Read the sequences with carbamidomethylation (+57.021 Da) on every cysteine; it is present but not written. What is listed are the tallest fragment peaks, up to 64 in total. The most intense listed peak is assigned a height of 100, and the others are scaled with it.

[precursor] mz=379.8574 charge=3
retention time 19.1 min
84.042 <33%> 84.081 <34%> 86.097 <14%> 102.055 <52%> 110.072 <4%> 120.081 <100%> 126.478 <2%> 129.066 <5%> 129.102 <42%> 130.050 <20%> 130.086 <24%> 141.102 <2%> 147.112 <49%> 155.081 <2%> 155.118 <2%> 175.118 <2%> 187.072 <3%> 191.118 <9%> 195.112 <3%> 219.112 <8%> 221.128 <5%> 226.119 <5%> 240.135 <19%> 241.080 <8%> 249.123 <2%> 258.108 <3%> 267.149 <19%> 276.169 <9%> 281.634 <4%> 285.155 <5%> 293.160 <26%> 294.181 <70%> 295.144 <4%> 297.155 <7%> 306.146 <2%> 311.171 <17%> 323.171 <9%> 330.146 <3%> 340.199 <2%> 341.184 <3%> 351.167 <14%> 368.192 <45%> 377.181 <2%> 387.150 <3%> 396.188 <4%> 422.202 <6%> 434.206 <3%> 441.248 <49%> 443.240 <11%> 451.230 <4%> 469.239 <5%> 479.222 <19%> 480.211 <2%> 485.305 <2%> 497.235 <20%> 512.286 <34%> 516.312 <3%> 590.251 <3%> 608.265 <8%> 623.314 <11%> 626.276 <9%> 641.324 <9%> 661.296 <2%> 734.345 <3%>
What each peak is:
mz,ion
147.112,y1
294.181,y2
441.248,y3
221.128,y3++
512.286,y4
641.324,y5
240.135,b2
311.171,b3
368.192,b4
497.235,b5
249.123,b5++
626.276,b6
129.102,y1-H2O
130.086,y1-NH3
276.169,y2-H2O
623.314,y5-H2O
293.160,b3-H2O
351.167,b4-NH3
479.222,b5-H2O
480.211,b5-NH3
608.265,b6-H2O
340.199,a4
469.239,a5
129.066,internal AG
187.072,internal GE
191.118,internal AF-CO
219.112,internal AF
258.108,internal AGE
267.149,internal FF-CO
295.144,internal FF
387.150,internal AGEE
84.081,imm. K-NH3
102.055,imm. E
120.081,imm. F
Candidate peptides:
1. (-18.01)-EKAGEEAFFK | 0.70

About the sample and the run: The sample was taken from Sordaria macrospora. Sample conditions: strain: R19027 (wild type); genotype: wild type; genome: PRJNA391581; material: mycelium; time: 7 days; medium: BMM liquid medium; method: trypsin digestion, pH 8. The protein sample was treated with trypsin for digestion.